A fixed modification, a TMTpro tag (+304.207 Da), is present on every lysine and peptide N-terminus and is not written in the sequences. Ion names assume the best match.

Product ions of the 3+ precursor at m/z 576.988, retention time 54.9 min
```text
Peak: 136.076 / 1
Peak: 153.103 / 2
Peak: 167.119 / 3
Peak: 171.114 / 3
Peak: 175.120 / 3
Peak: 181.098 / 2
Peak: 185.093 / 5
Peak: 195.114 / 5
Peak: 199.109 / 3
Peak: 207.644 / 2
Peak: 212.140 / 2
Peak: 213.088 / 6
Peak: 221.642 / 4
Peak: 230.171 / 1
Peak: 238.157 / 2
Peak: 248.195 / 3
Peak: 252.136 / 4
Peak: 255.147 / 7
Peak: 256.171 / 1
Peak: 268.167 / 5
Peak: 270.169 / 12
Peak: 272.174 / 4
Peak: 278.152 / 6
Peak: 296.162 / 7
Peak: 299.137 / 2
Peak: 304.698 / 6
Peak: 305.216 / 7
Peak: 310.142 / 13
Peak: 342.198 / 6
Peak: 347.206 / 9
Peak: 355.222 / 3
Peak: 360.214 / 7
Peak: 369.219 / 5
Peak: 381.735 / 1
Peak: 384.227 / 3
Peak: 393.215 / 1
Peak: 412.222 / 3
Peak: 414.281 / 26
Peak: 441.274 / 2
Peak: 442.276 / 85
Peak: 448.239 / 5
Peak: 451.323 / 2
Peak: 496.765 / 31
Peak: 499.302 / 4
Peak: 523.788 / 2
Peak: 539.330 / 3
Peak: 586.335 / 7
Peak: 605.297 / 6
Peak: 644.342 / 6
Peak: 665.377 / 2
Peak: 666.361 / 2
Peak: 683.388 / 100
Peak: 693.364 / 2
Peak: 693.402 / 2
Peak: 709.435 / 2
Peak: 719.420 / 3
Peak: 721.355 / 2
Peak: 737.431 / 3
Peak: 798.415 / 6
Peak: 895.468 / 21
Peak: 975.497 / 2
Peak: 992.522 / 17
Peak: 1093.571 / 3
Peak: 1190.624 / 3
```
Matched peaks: int(PP-CO) 167.119; int(GL) 171.114; y1 175.120; int(PT-H2O) 181.098; int(PS) 185.093; int(PP) 195.114; int(PT) 199.109; int(PD) 213.088; b1 2+ 221.642; y2-NH3 255.147; int(GLP) 268.167; b2 2+ 270.169; y2 272.174; int(PPT-H2O) 278.152; int(PPT) 296.162; int(PSGG) 299.137; whole tag 305.216; int(PPD) 310.142; y7 2+ 342.198; b4-H2O 2+ 360.214; b4 2+ 369.219; int(PPTP) 393.215; int(PSGGL) 412.222; a1 414.281; b1 442.276; y9 2+ 448.239; y10 2+ 496.765; y5 499.302; b7 2+ 523.788; b2 539.330; y6 586.335; int(PPTPPD) 605.297; b10 2+ 644.342; y7-H2O 665.377; y7-NH3 666.361; y7 683.388; a4 709.435; b4-H2O 719.420; b4 737.431; y8 798.415; y9 895.468; y10-NH3 975.497; y10 992.522; y11 1093.571; y12 1190.624
Suggested sequence: HPPTPPDPSGGLPR
Match confidence: confident
Modifications: only the fixed ones
Monoisotopic mass: 1727.9280 Da
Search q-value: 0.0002
Protein: Gamma-aminobutyric acid type B receptor subunit 1 (Gabbr1, Q9WV18)
Organism: Mus musculus
Precursor neutral mass: 1727.942 Da
Residues the ladder does not order: G11-L12

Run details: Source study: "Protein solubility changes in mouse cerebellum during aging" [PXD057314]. Taxon: Mus musculus. Sample details: run type: fraction series; material: cerebellum; fraction: 54. Digest: trypsin. Fragmentation was carried out by HCD, with Orbitrap Exploris 480 as the instrument.